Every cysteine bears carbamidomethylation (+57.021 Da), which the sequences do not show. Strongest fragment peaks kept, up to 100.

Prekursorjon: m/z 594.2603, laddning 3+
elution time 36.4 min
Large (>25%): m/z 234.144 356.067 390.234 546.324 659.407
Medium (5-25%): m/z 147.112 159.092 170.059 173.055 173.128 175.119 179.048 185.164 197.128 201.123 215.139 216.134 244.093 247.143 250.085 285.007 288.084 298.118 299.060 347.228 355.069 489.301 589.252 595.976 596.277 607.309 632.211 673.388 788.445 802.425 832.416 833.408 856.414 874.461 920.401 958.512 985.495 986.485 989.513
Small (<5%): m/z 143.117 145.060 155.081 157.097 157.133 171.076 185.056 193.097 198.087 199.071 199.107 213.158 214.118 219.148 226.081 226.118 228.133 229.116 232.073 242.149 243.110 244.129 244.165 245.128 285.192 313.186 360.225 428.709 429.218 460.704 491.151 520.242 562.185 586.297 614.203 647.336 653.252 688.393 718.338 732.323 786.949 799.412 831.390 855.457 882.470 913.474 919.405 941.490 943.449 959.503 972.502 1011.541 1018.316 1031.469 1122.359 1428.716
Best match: GDN[Deamidated]GDTACSNEIGVGVSK
Confidence: 0.98
Close rivals: none in contention
Monoisotopic mass: 1779.7581 Da; Matched intensity: 37%; Cleavages seen: 11 of 17; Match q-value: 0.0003; Protein: Fibrillin-1 (FBN1, P35555); Order not shown by the fragments: G1-D2, G4-A7, S9-N10, G15-V16
Explained peaks: 147.112 (y1), 234.144 (y2), 390.234 (y4), 489.301 (y5), 546.324 (y6), 659.407 (y7), 788.445 (y8), 989.513 (y10), 173.055 (b2), 288.084 (b3), 632.211 (b7), 1122.359 (b11), 216.134 (y2-H2O), 972.502 (y10-NH3), 614.203 (b7-H2O), 145.060 (a2), 214.118 (internal GVG), 226.118 (internal GVS-H2O), 244.129 (internal GVS), 313.186 (internal GVGV), 491.151 (internal CSNE)

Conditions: Organism of origin: Homo sapiens. Digestion protease: trypsin.